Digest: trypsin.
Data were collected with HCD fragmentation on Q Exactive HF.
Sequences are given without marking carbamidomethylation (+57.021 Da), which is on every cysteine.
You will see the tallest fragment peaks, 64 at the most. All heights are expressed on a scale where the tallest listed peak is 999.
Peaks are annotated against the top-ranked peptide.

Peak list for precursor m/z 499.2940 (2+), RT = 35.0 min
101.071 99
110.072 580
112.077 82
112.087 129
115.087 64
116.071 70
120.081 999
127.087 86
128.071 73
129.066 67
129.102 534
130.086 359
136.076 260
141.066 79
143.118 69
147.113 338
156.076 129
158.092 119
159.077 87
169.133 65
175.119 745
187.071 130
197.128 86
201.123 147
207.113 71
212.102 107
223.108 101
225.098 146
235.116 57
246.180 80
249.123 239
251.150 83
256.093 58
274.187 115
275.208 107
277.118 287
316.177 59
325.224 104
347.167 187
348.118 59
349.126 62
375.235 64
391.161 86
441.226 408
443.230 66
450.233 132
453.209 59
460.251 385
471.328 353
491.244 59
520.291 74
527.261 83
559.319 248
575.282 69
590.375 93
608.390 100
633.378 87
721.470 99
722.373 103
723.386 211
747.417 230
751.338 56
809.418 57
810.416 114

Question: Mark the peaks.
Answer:
120.081,immonium F
110.072,immonium H
129.102,y1-H2O
130.086,y1-NH3
471.328,y4
147.113,y1
277.118,b2
249.123,a2
723.386,b6
275.208,y2
325.224,PVK internal
608.390,y5
721.470,y6
527.261,b4

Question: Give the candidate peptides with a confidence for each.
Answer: FEIHPVKK
Assignment confidence: secure
Other candidates: none close

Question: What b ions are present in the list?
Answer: b2, b4 and b6.

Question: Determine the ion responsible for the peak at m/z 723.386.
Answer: The signal at m/z 723.386 corresponds to b6, namely the first 6 residues (FEIHPV), charge 1+.

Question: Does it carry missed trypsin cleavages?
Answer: Yes: after K7 (1 in all).

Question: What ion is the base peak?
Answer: At m/z 120.081 the ion is immonium F, which denotes the immonium ion of phenylalanine.